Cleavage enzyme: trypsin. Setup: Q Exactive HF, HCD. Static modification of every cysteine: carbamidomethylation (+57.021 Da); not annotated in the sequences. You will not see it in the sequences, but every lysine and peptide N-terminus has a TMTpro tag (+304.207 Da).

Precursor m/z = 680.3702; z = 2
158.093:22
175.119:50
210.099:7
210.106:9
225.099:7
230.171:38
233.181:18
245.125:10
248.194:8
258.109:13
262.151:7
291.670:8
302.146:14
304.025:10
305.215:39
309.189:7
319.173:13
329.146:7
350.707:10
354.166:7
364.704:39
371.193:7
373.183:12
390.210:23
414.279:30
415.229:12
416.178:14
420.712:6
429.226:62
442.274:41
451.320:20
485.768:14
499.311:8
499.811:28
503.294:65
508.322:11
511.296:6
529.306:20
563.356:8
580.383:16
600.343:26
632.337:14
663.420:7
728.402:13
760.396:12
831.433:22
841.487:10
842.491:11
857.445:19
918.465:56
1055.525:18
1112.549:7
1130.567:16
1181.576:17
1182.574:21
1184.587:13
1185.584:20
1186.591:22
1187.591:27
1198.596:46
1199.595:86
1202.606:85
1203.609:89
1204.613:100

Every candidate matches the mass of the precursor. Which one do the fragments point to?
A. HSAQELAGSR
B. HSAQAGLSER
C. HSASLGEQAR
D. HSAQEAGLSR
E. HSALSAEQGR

A fits best. In terms of matched b and y ions, the counts are 16 for A, 9 for B, 7 for C, 13 for D and 7 for E.

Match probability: 99%
Assigned peaks: [(175.119, "y1"), (262.151, "y2"), (319.173, "y3"), (390.210, "y4"), (503.294, "y5"), (632.337, "y6"), (760.396, "y7"), (831.433, "y8"), (918.465, "y9"), (442.274, "b1"), (529.306, "b2"), (600.343, "b3"), (728.402, "b4"), (857.445, "b5"), (429.226, "b5²⁺"), (485.768, "b6²⁺"), (158.093, "y1-NH3"), (245.125, "y2-NH3"), (302.146, "y3-NH3"), (373.183, "y4-NH3"), (511.296, "b2-H2O"), (420.712, "b5-NH3²⁺"), (414.279, "a1"), (329.146, "internal-AQE"), (371.193, "internal-QEL"), (416.178, "internal-SAQE"), (305.215, "tag ion")]